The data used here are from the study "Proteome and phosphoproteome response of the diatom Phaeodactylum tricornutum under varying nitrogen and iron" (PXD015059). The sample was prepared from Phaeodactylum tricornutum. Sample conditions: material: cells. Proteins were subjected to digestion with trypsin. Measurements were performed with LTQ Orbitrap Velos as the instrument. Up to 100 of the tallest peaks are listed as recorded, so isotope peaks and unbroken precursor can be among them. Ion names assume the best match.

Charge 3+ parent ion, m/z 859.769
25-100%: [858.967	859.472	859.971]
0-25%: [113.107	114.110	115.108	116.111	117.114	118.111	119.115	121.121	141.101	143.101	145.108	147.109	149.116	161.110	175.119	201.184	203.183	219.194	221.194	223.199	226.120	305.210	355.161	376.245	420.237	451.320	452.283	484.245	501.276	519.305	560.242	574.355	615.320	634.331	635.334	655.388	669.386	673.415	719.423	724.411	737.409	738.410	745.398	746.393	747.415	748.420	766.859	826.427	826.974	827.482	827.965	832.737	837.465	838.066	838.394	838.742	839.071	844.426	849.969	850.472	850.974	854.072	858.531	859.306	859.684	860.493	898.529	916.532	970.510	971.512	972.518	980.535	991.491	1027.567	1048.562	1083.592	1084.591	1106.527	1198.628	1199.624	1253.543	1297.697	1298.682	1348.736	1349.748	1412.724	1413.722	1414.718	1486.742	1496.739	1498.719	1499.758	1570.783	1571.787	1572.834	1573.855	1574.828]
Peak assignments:
175.119  y(1)
615.320  y(7)
844.426  y(10)
991.491  y(11)
1106.527  y(12)
1253.543  y(13)
376.245  b(1)
574.355  b(3)
673.415  b(4)
898.529  b(7)
1027.567  b(8)
826.427  y(10)-H2O
766.859  y(16)-H2O++
305.210  whole tag
113.107  tag reporter
114.110  tag reporter
115.108  tag reporter
116.111  tag reporter
117.114  tag reporter
118.111  tag reporter
119.115  tag reporter
121.121  tag reporter
ID: (itraq8)-APTVPAGEPSLM(ox)DFGATPAGGASR - near certain, 99%
Elemental formula: C104[13C]7H177N30[15N]O37S | Calculated monoisotopic mass: 2576.2848 Da | Share of listed intensity explained: 19% | Bond coverage: 11 of 23 | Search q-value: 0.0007 | Residues the ladder does not order: P2-T3, P5-G7, P9-L11, G15-T17, P18-S23